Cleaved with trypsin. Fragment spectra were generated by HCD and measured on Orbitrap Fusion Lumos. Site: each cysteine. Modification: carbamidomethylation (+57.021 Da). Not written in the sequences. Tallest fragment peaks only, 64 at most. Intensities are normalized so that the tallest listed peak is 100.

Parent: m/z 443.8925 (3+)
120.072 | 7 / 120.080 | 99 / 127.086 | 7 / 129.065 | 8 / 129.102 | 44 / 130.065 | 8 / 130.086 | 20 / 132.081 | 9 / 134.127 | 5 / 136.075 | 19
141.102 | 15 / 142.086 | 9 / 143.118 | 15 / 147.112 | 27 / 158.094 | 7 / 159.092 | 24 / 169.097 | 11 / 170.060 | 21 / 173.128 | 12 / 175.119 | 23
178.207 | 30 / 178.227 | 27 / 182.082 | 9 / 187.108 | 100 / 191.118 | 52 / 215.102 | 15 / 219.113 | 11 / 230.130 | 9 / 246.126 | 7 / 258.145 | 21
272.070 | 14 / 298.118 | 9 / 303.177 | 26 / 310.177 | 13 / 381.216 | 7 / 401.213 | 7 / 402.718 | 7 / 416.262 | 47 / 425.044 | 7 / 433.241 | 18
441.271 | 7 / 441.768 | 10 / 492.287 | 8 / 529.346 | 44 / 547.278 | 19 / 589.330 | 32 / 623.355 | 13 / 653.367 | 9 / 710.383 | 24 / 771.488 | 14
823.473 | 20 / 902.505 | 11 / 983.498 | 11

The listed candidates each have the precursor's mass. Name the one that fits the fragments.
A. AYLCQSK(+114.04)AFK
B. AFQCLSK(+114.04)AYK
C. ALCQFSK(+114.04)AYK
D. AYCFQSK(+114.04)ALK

The answer is B. Looking at matched b and y ions, we get 1 for A, 8 for B, 5 for C and 1 for D.

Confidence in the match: 99%
Labelled peaks:
147.11: y1
310.18: y2
381.22: y3
623.36: y4
710.38: y5
823.47: y6
983.50: y7
219.11: b2
129.10: y1-H2O
130.09: y1-NH3
547.28: y8-H2O(2+)
191.12: a2
401.21: internal SK(+114.04)A
120.08: imm. F
136.08: imm. Y